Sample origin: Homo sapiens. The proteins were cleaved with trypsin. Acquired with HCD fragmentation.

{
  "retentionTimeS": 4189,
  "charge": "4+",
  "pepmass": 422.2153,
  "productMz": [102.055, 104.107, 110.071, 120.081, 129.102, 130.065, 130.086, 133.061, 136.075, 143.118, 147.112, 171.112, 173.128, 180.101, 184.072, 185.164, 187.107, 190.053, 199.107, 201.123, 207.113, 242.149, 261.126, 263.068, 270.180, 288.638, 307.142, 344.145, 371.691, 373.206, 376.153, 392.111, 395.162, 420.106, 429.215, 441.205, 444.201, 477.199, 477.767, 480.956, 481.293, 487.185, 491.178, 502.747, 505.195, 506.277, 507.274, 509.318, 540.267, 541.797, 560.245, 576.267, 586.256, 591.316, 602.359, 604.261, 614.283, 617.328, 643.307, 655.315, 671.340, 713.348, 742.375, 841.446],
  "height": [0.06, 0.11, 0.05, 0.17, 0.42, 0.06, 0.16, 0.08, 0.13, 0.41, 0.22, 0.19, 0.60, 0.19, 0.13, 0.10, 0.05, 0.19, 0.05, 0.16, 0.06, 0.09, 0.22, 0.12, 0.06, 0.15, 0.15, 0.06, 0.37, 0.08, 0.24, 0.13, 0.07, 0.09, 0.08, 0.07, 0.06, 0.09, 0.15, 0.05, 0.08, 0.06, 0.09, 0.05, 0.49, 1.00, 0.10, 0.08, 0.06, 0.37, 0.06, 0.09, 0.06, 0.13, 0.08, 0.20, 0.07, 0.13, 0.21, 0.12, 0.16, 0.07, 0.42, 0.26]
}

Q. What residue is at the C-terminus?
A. Lysine, written K.

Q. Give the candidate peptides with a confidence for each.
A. LM(ox)DEVAGIVAARHC(cam)K
How sure: very strong

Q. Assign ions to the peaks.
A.
506.277	y9 2+
505.195	b4
742.375	y6
129.102	y1-H2O
143.118	int VA-CO
541.797	y10 2+
371.691	y6 2+
841.446	y7
376.153	b3
147.112	y1
261.126	b2
604.261	b5
171.112	int VA
671.340	y5
130.086	y1-NH3
307.142	y2
477.767	y8 2+
392.111	int M(ox)DE
263.068	int M(ox)D
477.199	a4
242.149	int AGI
491.178	int M(ox)DEV
576.267	a5
270.180	int GIV
586.256	b5-H2O
444.201	y3
487.185	b4-H2O
102.055	immonium E
540.267	b5-CH4SO
344.145	int DEV
110.071	immonium H